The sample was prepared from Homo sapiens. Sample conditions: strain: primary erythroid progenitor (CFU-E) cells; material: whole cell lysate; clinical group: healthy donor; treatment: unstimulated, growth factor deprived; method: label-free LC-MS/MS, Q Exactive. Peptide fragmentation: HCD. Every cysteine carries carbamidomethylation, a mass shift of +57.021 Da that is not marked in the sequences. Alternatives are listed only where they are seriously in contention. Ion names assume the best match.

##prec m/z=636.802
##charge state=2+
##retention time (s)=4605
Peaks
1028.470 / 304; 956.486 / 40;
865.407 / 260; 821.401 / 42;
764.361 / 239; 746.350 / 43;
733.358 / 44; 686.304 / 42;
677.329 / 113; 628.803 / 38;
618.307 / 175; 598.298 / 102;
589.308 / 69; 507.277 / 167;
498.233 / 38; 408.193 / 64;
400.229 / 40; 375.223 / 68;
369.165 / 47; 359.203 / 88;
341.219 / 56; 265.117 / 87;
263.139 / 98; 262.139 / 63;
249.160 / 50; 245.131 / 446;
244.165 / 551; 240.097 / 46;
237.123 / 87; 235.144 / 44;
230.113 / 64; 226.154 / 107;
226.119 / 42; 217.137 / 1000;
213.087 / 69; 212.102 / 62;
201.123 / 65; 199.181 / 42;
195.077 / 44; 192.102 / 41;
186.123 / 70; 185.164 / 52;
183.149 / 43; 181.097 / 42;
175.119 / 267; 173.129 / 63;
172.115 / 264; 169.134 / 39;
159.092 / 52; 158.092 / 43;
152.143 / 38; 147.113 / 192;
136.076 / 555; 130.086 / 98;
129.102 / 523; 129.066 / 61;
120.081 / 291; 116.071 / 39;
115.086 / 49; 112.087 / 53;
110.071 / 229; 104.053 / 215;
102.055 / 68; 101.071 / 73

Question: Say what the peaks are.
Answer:
147.113,y1+
244.165,y2+
677.329,y7+
764.361,y8+
865.407,y9+
1028.470,y10+
245.131,b2+
408.193,b3+
129.102,y1-H2O+
130.086,y1-NH3+
226.154,y2-H2O+
746.350,y8-H2O+
217.137,a2+
237.123,internal YT-CO
265.117,internal YT
104.053,immonium M
136.076,immonium Y

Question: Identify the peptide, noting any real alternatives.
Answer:
1. MLYTSGSTGMPK (99%)

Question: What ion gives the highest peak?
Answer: What appears at m/z 217.137 is a2+, namely the first 2 residues (ML), charge 1+, minus CO.